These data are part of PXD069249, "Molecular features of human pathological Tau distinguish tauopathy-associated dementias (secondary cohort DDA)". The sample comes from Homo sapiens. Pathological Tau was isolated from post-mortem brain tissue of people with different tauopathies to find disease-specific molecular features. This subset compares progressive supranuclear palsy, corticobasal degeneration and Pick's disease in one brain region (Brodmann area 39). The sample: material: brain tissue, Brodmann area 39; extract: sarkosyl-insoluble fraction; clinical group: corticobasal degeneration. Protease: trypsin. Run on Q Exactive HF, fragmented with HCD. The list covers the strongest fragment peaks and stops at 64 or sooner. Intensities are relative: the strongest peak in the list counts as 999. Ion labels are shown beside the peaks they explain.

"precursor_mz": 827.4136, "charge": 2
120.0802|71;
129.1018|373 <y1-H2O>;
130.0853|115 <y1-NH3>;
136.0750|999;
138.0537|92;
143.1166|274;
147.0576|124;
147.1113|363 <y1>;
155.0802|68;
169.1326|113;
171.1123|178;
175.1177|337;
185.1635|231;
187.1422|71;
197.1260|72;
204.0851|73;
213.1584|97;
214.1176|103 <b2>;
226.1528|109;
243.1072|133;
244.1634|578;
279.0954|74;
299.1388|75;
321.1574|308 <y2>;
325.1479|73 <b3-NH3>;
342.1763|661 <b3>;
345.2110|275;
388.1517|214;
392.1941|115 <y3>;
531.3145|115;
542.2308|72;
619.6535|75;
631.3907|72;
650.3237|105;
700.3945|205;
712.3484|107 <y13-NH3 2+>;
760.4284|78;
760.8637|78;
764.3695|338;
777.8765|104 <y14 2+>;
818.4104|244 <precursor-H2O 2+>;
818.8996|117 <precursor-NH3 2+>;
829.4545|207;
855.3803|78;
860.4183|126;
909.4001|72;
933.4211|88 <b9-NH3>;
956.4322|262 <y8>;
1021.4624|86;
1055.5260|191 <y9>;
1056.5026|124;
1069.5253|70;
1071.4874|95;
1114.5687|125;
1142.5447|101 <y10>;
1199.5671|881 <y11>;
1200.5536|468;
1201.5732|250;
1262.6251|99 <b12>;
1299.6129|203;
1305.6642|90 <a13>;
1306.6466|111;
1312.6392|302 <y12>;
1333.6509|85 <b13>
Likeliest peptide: VNQIGSVTEAIQAC[+71.0371]K, carrying a sodium ion in place of a proton (+21.982 Da) at an undetermined site 90%
Source protein: Gamma-enolase (ENO2, P09104)
Location: 344-358
Taxon: Homo sapiens
Neutral mass: 1652.813 Da